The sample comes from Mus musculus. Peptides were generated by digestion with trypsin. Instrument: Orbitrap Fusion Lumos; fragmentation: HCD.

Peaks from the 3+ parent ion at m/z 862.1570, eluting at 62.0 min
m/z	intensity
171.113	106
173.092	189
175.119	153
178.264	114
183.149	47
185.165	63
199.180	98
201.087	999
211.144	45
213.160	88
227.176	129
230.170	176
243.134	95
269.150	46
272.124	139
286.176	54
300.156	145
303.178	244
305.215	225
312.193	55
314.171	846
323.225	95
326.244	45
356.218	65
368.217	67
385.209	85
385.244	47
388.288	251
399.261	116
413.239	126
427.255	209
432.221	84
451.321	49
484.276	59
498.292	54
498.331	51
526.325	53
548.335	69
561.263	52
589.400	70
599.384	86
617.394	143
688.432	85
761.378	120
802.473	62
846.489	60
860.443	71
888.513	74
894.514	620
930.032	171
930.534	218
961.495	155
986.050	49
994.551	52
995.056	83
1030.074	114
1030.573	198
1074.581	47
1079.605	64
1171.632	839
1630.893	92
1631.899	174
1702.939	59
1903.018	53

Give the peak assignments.
201.09: b2
314.17: b3
1171.63: y10
894.51: y13²⁺
303.18: y2
305.22: cleaved tag
930.53: y14²⁺ iso1
427.26: b4
1030.57: y16²⁺ iso1
173.09: a2
930.03: y14²⁺
961.50: y8
175.12: y1
300.16: int VAE
617.39: int PSK[TMTpro]
272.12: int AEA
227.18: int LL
413.24: int LVAE
761.38: y6
399.26: a4
1030.07: y16²⁺
171.11: int VA
199.18: int LL-CO
243.13: int EL
213.16: int LV
599.38: int PSK[TMTpro]-H2O
688.43: int APSK[TMTpro]
432.22: y3
995.06: y15²⁺ iso1
860.44: y7
356.22: int ELL
1079.61: y17²⁺
185.17: int LV-CO
802.47: y11²⁺
312.19: int PIT
286.18: a3
526.33: b5
994.55: y15²⁺
561.26: y4
498.33: a5
183.15: int PI-CO
1074.58: y9
211.14: int PI
326.24: int LLV

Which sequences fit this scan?
AELLVAEAPSK[TMTpro]PITVTVEEQR
Reliability: 99%

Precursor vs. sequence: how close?
We calculate m/z 862.1554, so the error is +1.8 ppm.

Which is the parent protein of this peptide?
Basement membrane-specific heparan sulfate proteoglycan core protein (Hspg2, E9PZ16), residues 1758 to 1778.